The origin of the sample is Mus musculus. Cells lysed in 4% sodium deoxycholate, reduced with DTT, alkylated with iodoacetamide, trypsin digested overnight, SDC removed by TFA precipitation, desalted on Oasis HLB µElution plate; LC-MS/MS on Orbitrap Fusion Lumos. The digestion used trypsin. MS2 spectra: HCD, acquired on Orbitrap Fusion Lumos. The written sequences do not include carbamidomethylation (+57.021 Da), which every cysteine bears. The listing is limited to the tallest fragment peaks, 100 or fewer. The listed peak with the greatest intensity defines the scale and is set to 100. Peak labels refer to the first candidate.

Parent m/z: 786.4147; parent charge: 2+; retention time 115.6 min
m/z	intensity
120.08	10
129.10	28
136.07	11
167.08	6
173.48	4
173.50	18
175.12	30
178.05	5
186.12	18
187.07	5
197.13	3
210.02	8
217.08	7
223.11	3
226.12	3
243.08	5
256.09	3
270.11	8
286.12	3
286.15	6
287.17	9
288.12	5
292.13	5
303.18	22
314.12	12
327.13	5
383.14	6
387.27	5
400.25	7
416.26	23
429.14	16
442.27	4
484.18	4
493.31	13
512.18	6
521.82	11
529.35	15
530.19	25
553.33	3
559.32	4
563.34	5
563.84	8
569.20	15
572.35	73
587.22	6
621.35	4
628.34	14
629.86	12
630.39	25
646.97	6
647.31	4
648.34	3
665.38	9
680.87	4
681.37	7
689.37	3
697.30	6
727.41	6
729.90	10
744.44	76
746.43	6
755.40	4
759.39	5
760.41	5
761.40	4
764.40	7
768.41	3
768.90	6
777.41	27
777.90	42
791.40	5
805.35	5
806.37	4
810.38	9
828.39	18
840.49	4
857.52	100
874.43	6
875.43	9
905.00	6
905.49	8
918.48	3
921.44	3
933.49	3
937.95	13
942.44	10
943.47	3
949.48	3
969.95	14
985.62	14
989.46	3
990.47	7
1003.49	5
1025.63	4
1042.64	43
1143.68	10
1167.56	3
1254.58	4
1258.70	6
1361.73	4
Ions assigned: 175.12 [y1 +R], 303.18 [y2 +Q], 416.26 [y3 +L], 529.35 [y4 +L], 630.39 [y5 +T], 744.44 [y6 +N], 857.52 [y7 +L], 985.62 [y8 +K], 493.31 [y8^2+], 1042.64 [y9 +G], 521.82 [y9^2+], 1143.68 [y10 +T], 572.35 [y10^2+], 629.86 [y11^2+ +D], 665.38 [y12^2+ +A], 243.08 [b2 +[Gln->pyro-Glu]-QM], 314.12 [b3 +A], 429.14 [b4 +D], 530.19 [b5 +T], 587.22 [b6 +G], 828.39 [b8 +KL], 942.44 [b9 +N], 286.15 [y2-17], 727.41 [y6-17], 840.49 [y7-17], 563.34 [y10-18^2+], 563.84 [y10-17^2+], 621.35 [y11-17^2+], 512.18 [b5-18], 569.20 [b6-18], 697.30 [b7-18], 810.38 [b8-18], 286.12 [a3], 777.41 [parent-18^2+], 777.90 [parent-17^2+], 186.12 [int(GK)], 187.07 [int(AD)], 217.08 [int(DT)], 270.11 [int(ADT-18)], 287.17 [int(TGK)], 288.12 [int(ADT)], 400.25 [int(TGKL)], 442.27 [int(LNTL)]
Best hit: [Gln->pyro-Glu]-QMADTGKLNTLLQR
Conf.: 0.99
PTMs: cyclisation to pyroglutamate on the N-terminus
Error: +0.7 ppm
Matched intensity: 69%
Cleavages seen: 12 of 13
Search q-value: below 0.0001
Species: Mus musculus
Likely interfering peptide: EFQREDIALSYQDAEGDLVR, 3+, precursor 785.38. Ions: 387.27 [y3], 559.32 [y5], 805.35 [b6], 874.43 [y8]